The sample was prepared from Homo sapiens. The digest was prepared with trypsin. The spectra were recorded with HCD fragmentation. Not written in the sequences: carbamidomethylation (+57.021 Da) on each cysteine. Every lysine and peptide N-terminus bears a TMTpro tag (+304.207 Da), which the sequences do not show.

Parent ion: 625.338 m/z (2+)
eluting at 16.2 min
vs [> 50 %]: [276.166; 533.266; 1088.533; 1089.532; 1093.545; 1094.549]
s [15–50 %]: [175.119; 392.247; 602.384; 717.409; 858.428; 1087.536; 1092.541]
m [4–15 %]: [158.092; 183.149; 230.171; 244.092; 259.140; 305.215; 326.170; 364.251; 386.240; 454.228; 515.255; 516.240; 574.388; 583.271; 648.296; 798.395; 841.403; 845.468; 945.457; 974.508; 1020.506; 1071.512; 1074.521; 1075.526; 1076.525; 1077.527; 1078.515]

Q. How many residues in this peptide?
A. The peptide has 8 residues.

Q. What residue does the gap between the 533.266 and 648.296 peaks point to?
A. Gap of 115.030 observed, consistent with residue mass 115.027 for aspartate (D).

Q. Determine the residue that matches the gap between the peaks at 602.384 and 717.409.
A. For a gap of 115.025, the match is aspartate (D), with residue mass 115.027.

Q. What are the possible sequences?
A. SPLDQETR
Reliability: high, 99%

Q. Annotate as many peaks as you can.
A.
175.12	y1
276.17	y2
533.27	y4
648.30	y5
858.43	y7
392.25	b1
602.38	b3
717.41	b4
845.47	b5
974.51	b6
158.09	y1-NH3
259.14	y2-NH3
515.26	y4-H2O
516.24	y4-NH3
841.40	y7-NH3
364.25	a1
574.39	a3
244.09	DQ internal
326.17	PLD internal
454.23	PLDQ internal
583.27	PLDQE internal
305.22	intact tag

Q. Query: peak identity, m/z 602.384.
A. Assignment for m/z 602.384: b3, i.e. the first 3 residues (SPL), charge 1+.

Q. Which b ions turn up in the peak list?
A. b1, b3, b4, b5 and b6.